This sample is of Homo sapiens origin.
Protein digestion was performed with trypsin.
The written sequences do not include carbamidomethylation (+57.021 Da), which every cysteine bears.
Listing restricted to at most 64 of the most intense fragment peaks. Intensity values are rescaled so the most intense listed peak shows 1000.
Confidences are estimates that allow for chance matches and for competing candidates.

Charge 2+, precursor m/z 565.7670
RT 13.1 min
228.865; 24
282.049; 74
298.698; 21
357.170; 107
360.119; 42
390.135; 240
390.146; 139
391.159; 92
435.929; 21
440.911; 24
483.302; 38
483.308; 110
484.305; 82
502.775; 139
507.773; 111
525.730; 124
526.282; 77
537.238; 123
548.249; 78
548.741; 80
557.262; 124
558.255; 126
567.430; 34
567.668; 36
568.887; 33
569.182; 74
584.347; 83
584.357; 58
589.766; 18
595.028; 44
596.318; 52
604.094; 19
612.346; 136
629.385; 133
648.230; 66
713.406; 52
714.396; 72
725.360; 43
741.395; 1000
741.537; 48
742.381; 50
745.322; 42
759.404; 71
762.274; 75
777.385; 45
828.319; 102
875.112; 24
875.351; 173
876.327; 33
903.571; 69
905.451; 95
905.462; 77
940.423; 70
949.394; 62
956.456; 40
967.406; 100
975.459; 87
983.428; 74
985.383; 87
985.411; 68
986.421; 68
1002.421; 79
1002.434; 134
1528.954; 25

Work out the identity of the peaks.
390.15 y2 +Y(ph)K, 648.23 y4 +EE, 762.27 y5 +N, 875.35 y6 +I, 483.30 b4, 612.35 b5 +E, 741.40 b6 +E, 967.41 b7-NH3, 584.36 a5, 557.26 precursor-NH3++

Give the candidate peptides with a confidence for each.
  RVINEEY(ph)K: near certain

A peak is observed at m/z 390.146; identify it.
The ion observed at m/z 390.146 is y2. It represents the last 2 residues (YK), charge 1+.

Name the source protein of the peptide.
Histone-binding protein RBBP4 (RBBP4, Q09028), residues 15 to 22; it is shared, with other genes numbering 1.

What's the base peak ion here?
Ion b6 is the peak at m/z 741.395: the first 6 residues (RVINEE), charge 1+.

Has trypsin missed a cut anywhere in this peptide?
Number missed: 1, directly after R1.